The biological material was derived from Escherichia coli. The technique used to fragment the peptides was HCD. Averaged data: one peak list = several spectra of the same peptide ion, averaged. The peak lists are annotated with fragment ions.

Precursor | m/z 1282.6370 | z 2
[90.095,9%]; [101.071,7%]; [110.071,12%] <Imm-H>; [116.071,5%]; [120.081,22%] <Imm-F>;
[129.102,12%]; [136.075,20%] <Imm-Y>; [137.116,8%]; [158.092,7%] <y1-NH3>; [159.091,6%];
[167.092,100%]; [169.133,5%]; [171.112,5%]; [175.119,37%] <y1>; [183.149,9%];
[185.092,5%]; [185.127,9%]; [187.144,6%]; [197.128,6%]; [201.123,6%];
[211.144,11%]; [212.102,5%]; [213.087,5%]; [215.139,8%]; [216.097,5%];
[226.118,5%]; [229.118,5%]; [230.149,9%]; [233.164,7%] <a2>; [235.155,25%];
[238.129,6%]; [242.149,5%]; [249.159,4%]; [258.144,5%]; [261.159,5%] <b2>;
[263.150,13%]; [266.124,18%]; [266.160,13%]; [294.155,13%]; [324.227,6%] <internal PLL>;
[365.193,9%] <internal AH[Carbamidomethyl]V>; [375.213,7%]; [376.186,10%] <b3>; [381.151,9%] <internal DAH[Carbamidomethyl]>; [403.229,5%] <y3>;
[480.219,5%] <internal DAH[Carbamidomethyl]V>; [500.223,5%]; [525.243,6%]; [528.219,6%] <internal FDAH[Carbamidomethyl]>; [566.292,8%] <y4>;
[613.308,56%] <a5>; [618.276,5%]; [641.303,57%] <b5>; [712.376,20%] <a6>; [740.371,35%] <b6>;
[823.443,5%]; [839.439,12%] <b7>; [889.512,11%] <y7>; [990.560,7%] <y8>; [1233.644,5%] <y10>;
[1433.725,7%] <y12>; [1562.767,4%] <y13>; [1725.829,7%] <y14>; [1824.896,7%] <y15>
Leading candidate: LFDAH[Carbamidomethyl]VVYEAENETPLLYIDR
Conf.: probable
Other candidates: none found
Modified residues: carbamidomethylation on H5; Molecular formula: C117H174N28O37; Calculated monoisotopic mass: 2563.2595 Da; Protein: 3-isopropylmalate dehydratase large subunit (leuC, P0A6A6); Organism: Escherichia coli; Order not shown by the fragments: L1-F2, A4-H5, A10-E11, N12-E13, P15-L17, I19-D20